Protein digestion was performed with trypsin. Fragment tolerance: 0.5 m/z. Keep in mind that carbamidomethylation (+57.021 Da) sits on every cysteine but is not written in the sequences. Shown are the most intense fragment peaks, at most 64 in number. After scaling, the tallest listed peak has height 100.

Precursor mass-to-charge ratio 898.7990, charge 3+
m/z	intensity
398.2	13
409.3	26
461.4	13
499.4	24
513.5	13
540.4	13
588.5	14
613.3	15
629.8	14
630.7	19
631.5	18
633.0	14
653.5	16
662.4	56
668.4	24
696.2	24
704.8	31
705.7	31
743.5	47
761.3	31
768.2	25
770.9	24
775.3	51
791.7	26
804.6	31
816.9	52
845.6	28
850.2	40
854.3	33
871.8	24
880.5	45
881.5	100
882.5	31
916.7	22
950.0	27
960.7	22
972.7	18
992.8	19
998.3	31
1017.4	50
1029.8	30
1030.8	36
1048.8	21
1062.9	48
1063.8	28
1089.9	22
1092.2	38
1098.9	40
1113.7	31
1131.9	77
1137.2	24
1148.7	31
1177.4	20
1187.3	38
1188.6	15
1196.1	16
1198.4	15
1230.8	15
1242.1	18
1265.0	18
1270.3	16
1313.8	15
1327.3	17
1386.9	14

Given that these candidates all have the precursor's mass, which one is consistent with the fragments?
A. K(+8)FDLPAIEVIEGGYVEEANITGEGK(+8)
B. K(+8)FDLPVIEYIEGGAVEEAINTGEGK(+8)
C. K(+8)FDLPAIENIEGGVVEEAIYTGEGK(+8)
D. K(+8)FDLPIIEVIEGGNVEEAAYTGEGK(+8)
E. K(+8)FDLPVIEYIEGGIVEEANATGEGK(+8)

The answer is K(+8)FDLPIIEVIEGGNVEEAAYTGEGK(+8), option D.

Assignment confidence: near certain, 99%
Peak labels:
398.2 → y4
499.4 → y5
653.5 → b11(2+)
662.4 → y6
804.6 → y8
881.5 → b16(2+)
972.7 → b18-18(2+)
1017.4 → b19(2+)
1062.9 → y10
1089.9 → b20-18(2+)
1092.2 → y21(2+)
1098.9 → b20(2+)
1148.7 → y22(2+)